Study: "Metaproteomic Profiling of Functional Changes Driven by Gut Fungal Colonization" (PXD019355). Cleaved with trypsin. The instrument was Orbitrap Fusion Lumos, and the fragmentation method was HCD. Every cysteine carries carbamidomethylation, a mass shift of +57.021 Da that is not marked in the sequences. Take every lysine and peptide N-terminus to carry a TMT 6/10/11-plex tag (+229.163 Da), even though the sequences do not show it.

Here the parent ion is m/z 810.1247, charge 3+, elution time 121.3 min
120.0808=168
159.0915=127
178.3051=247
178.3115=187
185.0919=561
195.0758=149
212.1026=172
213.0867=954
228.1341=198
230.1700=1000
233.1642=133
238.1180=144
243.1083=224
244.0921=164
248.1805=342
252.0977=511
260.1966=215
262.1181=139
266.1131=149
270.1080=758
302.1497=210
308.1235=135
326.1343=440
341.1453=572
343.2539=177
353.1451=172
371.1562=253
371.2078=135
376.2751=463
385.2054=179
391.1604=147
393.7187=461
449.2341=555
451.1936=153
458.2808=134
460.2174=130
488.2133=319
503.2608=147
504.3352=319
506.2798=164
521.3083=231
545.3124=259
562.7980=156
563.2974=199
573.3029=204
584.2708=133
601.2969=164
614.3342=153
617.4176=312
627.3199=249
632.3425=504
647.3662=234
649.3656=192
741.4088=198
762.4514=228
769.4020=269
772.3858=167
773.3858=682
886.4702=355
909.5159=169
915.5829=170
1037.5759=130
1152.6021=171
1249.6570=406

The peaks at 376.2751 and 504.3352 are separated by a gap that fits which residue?
The residue matching the gap of 128.0601 is glutamine (Q), residue mass 128.0586.

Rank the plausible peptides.
DLSSHQLNEFLAQVLQK
Confidence: confident, 98%

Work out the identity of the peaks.
  376.2751 y1+
  504.3352 y2+
  617.4176 y3+
  915.5829 y6+
  458.2808 b2+
  545.3124 b3+
  632.3425 b4+
  769.4020 b5+
  385.2054 b5++
  449.2341 b6++
  562.7980 b8++
  627.3199 b9++
  614.3342 b4-H2O+
  741.4088 a5+
  391.1604 int NEF
  120.0808 immonium F
  230.1700 tag ion
  563.2974 b8++ isotope

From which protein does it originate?
Leukotriene A-4 hydrolase (Lta4h, P24527), residues 494 to 510.

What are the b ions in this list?
b2, b3, b4, b5, b6, b8 and b9.